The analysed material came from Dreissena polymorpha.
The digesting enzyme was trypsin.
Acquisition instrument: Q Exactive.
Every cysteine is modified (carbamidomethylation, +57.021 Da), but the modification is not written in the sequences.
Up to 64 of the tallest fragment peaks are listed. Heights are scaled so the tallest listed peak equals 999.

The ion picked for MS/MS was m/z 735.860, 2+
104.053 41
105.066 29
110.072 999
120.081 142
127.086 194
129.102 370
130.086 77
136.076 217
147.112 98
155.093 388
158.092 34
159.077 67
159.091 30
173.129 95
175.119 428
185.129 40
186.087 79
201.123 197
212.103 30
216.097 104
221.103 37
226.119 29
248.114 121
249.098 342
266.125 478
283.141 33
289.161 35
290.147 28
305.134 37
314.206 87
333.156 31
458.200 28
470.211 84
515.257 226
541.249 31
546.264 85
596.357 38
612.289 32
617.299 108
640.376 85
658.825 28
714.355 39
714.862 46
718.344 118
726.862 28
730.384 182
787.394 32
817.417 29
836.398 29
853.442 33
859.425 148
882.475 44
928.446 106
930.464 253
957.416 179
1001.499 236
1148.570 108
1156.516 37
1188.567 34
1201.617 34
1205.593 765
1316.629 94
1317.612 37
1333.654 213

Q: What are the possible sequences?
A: HQGFAAELAANADR
How sure: near certain
Next best: -

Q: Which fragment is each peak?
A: [(110.07, "Imm-H"), (1205.59, "y12+"), (266.13, "b2+"), (175.12, "y1+"), (249.10, "b2-NH3+"), (930.46, "y9+"), (1001.50, "y10+"), (1333.65, "y13+"), (730.38, "y7+"), (859.43, "y8+"), (120.08, "Imm-F"), (248.11, "b2-H2O+"), (617.30, "y6+"), (1148.57, "y11+"), (1316.63, "y13-NH3+"), (546.26, "y5+"), (470.21, "b4+"), (186.09, "int(QG)"), (185.13, "int(LA)"), (305.13, "b3-H2O+"), (1188.57, "y12-NH3+"), (158.09, "y1-NH3+"), (612.29, "b6+"), (333.16, "int(QGF)"), (541.25, "b5+"), (836.40, "b8-H2O+"), (458.20, "y4-NH3+"), (290.15, "y2+")]

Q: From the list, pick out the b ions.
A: b2, b4, b5 and b6.

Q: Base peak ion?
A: It is Imm-H at m/z 110.072: the immonium ion of histidine.

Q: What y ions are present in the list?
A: y1, y2, y5, y6, y7, y8, y9, y10, y11, y12 and y13.